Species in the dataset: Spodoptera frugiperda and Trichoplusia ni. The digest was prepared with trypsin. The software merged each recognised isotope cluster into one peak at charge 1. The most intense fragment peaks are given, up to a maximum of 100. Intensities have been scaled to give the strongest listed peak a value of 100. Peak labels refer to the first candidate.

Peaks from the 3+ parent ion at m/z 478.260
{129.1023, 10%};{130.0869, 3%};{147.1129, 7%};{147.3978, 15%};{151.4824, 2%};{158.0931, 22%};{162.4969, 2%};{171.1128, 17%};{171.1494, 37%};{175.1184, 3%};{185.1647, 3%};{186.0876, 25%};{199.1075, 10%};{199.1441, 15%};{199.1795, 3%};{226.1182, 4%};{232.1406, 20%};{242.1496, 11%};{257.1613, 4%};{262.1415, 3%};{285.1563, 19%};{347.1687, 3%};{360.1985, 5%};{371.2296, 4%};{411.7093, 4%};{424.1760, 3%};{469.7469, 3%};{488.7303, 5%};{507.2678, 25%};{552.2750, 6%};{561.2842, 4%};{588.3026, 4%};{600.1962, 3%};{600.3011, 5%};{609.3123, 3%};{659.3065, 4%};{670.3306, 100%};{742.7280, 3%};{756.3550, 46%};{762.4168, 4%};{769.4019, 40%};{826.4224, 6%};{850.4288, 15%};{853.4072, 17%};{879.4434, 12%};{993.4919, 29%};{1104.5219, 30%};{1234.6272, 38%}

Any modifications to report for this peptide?
No reportable modification.

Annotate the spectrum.
175.1184 y1 | 232.1406 y2 | 347.1687 y3 | 588.3026 y5 | 411.7093 y7^2 | 879.4434 y8 | 993.4919 y9 | 561.2842 y10^2 | 1234.6272 y11 | 199.1441 b2 | 158.0931 y1-NH3 | 488.7303 y9-NH3^2 | 1104.5219 y10-NH3 | 552.2750 y10-H2O^2 | 609.3123 y11-NH3^2 | 171.1494 a2

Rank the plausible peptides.
VVLQNGPHQLDGR, almost certain, 99%

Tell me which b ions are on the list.
b2.

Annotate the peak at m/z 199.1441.
The peak at m/z 199.1441 is the ion b2, which here means the first 2 residues (VV), charge 1+.

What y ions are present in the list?
y1, y2, y3, y5, y7, y8, y9, y10 and y11.

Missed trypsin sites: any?
None.